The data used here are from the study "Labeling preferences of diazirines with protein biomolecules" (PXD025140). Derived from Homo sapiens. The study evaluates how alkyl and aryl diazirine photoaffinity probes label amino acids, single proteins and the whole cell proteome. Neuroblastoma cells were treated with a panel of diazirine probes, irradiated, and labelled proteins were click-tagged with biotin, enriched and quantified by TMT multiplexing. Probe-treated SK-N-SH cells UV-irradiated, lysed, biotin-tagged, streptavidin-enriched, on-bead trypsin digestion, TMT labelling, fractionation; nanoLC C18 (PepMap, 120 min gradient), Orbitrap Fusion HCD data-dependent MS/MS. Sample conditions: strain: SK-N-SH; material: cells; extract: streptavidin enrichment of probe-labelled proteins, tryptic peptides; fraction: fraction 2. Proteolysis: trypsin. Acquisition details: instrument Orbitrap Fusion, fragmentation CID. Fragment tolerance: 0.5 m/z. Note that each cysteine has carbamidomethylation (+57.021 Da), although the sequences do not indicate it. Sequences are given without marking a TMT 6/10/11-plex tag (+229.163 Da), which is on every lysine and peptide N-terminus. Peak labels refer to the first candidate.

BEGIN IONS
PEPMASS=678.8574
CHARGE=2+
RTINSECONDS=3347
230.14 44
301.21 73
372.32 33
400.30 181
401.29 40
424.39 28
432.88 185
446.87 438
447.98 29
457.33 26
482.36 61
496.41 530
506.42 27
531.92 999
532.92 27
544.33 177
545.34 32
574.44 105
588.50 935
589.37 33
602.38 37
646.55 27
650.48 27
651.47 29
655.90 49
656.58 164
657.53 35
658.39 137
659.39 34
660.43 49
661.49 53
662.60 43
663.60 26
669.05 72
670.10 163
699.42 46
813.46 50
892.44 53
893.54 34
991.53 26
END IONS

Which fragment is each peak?
446.87 → b6(2+)
496.41 → b7(2+)
531.92 → b8(2+)
544.33 → b3
545.34 → b3 M+1
588.50 → b9(2+)
602.38 → y5
658.39 → b4
659.39 → b4 M+1
670.10 → prec-H2O(2+)
699.42 → y6
813.46 → y7
892.44 → b6
893.54 → b6 M+1
991.53 → b7

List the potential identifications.
QADNPHVALY
ID confidence: 99%

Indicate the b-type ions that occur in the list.
b3, b4, b6, b7, b8 and b9.